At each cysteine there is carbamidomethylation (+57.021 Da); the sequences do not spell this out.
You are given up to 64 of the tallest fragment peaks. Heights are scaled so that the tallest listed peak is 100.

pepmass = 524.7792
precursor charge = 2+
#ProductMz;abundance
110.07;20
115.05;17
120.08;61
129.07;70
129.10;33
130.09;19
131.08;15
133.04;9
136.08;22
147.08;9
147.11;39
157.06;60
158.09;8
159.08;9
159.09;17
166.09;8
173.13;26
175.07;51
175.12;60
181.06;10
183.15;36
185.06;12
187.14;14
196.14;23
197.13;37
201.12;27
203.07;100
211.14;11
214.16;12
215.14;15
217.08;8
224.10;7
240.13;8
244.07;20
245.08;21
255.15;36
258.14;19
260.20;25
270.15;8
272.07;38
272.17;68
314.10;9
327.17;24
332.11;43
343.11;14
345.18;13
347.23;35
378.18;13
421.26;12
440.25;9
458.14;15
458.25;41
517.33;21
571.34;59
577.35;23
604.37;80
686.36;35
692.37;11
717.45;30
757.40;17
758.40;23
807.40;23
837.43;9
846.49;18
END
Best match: SDEISGLSLK
Est. probability: 99%
Formula: C44H77N11O18; Theoretical neutral mass: 1047.5448 Da; Precursor error: -0.9 ppm; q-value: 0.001; Measured neutral mass: 1047.544 Da
Fragment ions:
147.11 y1
260.20 y2
347.23 y3
517.33 y5
604.37 y6
717.45 y7
846.49 y8
203.07 b2
332.11 b3
129.10 y1-H2O
130.09 y1-NH3
185.06 b2-H2O
314.10 b3-H2O
175.07 a2
240.13 int. ISG-H2O
258.14 int. ISG
345.18 int. SGLS

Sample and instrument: Species in the dataset: Spodoptera frugiperda and Trichoplusia ni. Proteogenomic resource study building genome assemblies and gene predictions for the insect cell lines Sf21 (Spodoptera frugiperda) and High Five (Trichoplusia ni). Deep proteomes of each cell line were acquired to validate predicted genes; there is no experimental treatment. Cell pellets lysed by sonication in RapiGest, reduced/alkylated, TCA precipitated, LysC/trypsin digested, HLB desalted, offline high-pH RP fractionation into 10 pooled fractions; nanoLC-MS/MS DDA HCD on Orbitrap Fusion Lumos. Experimental condition: strain: Sf21; material: cells; extract: tryptic peptides, high pH reversed-phase prefractionated; method: MaxQuant Andromeda peak list, HCD FTMS. Digested with trypsin. Charge deconvolution was applied to those fragments whose charge was readable.